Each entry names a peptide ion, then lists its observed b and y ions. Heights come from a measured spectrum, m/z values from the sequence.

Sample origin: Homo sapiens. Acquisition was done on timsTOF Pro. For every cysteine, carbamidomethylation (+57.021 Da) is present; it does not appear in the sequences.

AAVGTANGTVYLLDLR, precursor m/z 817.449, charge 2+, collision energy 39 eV
288.203	100	y2
299.171	61	b4
400.219	57	b5
403.230	33	y3
471.256	45	b6
516.314	70	y4
629.398	47	y5
792.461	66	y6
891.530	48	y7
992.578	70	y8
1049.599	47	y9

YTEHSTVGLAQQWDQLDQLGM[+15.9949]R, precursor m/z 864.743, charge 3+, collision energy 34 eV
322.154	57	y2
379.176	67	y3
488.748	40	y8(2+)
492.260	60	y4
531.220	41	b4
546.261	81	y9(2+)
594.288	82	b11(2+)
620.318	51	y5
639.301	40	y10(2+)
658.318	32	b12(2+)
703.330	99	y11(2+)
719.299	31	b6
735.345	78	y6
751.357	80	b13(2+)
767.359	43	y12(2+)
802.878	42	y13(2+)
808.871	46	b14(2+)
818.368	49	b7
848.429	100	y7
859.420	57	y14(2+)
872.900	46	b15(2+)
875.389	45	b8
929.442	60	b16(2+)
976.488	44	y8
986.955	27	b17(2+)
988.473	23	b9
1031.505	10	y18(2+)
1050.985	61	b18(2+)
1059.510	56	b10
1091.515	49	y9
1100.034	11	y19(2+)
1107.527	32	b19(2+)
1136.037	42	b20(2+)
1187.569	24	b11
1209.555	39	b21(2+)
1277.594	21	y10
1315.628	36	b12
1405.653	33	y11
1616.734	32	b14

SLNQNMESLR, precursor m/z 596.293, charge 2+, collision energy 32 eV
375.235	49	y3
504.278	94	y4
635.318	100	y5
688.308	33	b6
749.361	77	y6
877.420	61	y7
991.463	49	y8